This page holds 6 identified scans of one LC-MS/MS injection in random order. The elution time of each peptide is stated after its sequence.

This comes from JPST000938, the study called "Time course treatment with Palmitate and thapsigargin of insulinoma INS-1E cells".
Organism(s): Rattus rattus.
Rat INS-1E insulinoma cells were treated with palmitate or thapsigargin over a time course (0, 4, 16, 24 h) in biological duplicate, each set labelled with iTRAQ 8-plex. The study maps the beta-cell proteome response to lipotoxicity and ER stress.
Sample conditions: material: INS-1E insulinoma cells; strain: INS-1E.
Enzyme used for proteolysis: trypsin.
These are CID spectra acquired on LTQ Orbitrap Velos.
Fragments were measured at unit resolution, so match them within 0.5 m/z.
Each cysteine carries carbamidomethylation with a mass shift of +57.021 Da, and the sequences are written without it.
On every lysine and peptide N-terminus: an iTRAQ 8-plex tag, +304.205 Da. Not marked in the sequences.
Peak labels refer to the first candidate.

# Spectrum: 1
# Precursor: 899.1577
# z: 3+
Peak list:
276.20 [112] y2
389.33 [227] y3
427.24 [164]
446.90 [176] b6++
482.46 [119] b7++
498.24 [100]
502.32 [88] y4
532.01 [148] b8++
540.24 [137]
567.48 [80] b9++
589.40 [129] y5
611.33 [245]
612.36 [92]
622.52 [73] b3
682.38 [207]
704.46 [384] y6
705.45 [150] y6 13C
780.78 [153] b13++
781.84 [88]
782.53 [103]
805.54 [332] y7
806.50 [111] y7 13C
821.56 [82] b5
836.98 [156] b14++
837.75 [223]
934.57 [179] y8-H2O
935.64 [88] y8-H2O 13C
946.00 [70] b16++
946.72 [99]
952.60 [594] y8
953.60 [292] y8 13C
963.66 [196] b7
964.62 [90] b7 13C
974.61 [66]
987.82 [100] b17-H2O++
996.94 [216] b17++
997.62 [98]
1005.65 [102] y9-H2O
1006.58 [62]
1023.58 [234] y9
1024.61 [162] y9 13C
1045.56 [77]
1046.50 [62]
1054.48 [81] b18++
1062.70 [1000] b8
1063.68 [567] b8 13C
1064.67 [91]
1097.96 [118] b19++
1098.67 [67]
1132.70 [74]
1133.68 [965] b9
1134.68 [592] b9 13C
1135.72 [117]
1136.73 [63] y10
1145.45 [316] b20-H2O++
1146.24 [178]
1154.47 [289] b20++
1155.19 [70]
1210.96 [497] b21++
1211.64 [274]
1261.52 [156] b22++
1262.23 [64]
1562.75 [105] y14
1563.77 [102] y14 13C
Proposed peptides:
#1 FVAAQAAVAPAEELAFTDSLITR (confidence 0.99)
Recorded at 66.2 min

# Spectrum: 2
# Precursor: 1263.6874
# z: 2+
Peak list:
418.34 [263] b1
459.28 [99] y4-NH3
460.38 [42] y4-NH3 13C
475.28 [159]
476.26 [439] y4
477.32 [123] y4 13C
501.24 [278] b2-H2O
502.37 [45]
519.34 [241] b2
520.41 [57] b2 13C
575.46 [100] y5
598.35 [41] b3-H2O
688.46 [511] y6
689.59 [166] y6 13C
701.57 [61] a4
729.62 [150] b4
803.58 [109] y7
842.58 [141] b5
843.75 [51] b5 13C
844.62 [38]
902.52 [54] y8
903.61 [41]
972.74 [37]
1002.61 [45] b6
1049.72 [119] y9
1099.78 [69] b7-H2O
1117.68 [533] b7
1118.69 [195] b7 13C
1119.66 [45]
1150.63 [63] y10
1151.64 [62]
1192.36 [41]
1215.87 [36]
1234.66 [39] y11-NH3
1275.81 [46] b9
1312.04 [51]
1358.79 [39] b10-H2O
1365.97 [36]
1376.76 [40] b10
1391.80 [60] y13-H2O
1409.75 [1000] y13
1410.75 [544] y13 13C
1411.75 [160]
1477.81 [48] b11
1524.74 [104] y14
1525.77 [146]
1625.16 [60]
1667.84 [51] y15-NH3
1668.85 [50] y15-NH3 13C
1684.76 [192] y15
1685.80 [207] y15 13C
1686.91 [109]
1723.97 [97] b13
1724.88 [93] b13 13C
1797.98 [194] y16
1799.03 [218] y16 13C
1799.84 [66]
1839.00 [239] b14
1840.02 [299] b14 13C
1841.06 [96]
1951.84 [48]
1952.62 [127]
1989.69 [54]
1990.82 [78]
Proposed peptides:
#1 LTPILCDGTTTFVDLVPGFR (confidence 0.90)
Recorded at 69.1 min

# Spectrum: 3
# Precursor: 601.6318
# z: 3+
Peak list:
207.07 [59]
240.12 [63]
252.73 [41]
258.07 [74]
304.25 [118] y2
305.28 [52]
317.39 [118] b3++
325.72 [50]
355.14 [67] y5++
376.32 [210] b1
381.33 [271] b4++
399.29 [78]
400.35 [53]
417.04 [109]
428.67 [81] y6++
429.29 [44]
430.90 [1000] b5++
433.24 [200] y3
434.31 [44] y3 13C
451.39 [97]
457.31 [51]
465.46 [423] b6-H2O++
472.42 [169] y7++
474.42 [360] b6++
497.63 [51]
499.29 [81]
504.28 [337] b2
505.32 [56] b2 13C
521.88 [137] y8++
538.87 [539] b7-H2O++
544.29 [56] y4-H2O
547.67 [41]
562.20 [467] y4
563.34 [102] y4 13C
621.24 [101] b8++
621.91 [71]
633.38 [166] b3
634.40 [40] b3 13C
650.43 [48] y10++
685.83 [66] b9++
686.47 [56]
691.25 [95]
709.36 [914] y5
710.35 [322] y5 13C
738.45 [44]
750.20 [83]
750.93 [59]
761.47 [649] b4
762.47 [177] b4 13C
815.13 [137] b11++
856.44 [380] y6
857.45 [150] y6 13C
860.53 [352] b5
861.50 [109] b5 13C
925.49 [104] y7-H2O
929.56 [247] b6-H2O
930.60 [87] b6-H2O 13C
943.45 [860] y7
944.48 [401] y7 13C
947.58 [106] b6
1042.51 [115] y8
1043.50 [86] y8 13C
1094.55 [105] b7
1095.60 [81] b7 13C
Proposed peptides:
#1 AQEQVSFFEEER (confidence 0.99)
Recorded at 47.4 min

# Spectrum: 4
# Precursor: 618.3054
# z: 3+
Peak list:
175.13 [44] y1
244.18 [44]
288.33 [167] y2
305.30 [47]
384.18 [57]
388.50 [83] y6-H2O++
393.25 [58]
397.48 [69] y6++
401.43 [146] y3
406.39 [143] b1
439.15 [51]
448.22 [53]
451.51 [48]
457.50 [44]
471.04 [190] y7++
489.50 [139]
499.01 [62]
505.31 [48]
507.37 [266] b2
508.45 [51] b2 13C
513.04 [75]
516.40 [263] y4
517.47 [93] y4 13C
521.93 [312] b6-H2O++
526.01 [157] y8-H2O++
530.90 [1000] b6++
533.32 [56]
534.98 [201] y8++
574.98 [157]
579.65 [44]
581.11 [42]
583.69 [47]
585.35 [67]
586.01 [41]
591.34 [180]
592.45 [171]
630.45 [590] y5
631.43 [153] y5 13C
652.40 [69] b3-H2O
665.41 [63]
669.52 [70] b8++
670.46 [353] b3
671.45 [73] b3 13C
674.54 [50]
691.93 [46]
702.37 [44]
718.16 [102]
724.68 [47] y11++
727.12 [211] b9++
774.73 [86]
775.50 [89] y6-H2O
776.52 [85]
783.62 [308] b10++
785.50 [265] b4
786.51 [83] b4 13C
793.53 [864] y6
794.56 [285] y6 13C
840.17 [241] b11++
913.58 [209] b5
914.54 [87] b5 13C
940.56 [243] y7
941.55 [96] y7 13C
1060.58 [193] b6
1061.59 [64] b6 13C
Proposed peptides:
#1 TTYDQM(+15.99)YNDLLR (confidence 0.99)
Recorded at 46.2 min

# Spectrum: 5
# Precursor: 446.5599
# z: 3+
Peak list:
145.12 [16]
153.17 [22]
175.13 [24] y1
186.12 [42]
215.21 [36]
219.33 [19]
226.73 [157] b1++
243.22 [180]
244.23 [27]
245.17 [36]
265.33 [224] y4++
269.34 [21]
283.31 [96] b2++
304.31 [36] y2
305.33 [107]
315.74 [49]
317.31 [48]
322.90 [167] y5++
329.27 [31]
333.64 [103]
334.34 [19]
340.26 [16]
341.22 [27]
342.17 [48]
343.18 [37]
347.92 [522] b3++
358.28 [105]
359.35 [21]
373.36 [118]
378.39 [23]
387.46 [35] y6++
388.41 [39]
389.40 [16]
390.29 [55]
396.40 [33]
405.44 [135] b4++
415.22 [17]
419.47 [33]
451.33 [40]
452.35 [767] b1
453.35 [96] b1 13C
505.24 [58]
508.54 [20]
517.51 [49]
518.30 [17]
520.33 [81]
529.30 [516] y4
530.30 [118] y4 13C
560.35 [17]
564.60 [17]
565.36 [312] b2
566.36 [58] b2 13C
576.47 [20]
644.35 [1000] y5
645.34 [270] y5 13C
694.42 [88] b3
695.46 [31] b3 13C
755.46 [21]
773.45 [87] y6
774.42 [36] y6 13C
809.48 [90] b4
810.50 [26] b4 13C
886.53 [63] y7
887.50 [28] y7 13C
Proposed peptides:
#1 M(+15.99)LEDPQER (confidence 0.99)
Recorded at 24.8 min

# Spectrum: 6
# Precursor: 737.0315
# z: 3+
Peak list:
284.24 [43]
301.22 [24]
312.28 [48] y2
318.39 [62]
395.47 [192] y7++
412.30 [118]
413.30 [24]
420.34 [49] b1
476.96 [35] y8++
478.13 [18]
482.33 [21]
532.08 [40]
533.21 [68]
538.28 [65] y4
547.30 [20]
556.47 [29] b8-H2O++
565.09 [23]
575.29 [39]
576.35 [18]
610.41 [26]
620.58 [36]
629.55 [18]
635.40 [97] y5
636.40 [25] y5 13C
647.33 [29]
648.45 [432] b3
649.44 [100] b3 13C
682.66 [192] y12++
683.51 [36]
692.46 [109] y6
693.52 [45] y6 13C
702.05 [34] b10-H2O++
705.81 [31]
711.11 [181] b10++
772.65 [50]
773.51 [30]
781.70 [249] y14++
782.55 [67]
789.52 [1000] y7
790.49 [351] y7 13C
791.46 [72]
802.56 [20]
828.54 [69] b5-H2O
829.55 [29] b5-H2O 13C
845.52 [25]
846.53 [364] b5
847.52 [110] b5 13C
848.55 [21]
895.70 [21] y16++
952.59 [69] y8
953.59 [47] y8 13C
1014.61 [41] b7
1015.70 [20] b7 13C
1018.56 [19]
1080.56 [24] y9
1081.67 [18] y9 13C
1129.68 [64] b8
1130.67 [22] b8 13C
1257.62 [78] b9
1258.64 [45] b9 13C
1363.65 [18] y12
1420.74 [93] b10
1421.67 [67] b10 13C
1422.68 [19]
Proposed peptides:
#1 DLDPTPADQYPGPPEHR (confidence 0.99)
Recorded at 38.1 min